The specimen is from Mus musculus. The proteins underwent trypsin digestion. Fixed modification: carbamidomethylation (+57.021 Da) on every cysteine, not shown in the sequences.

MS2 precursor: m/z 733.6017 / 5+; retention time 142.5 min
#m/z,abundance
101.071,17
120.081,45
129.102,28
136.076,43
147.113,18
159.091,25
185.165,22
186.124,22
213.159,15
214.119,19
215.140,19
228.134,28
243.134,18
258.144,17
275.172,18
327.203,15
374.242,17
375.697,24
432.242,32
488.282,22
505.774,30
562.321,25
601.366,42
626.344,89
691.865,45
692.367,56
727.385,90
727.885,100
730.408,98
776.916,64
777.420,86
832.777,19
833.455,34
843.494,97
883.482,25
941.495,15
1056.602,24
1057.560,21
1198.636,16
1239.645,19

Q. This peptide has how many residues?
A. It has 31 residues.

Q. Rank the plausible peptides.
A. IRDVHELFLQMAVLVEKQEDTLNVIELNVQK (confident)

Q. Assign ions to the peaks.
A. immonium Q = 101.071; immonium F = 120.081; y1-H2O = 129.102; y1 = 147.113; internal-VL-CO = 185.165; internal-NV-CO = 186.124; internal-VL = 213.159; internal-NV = 214.119; internal-TL = 215.140; internal-LN = 228.134; internal-EL = 243.134; y2-NH3 = 258.144; y2 = 275.172; internal-LNV = 327.203; y3 = 374.242; b6 2+ = 375.697; b7 2+ = 432.242; y4 = 488.282; b8 2+ = 505.774; b9 2+ = 562.321; y5 = 601.366; b10 2+ = 626.344; b11 2+ = 691.865; b11 2+ isotope = 692.367; b12 2+ = 727.385; b12 2+ isotope = 727.885; y6 = 730.408; b13 2+ = 776.916; b13 2+ isotope = 777.420; b14 2+ = 833.455; y7 = 843.494; y16-H2O 2+ = 941.495; y9 = 1056.602; y21-NH3 2+ = 1198.636; b21-NH3 2+ = 1239.645

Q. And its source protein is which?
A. Syntaxin-11 (Stx11, Q9D3G5), residues 221 to 251.

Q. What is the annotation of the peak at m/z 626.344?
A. m/z 626.344, ion b10 2+, the first 10 residues (IRDVHELFLQ), charge 2+.

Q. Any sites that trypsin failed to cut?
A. 2 in total, after R2 and K17.

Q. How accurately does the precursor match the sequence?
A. The calculated m/z is 733.6014, so the error is +0.4 ppm.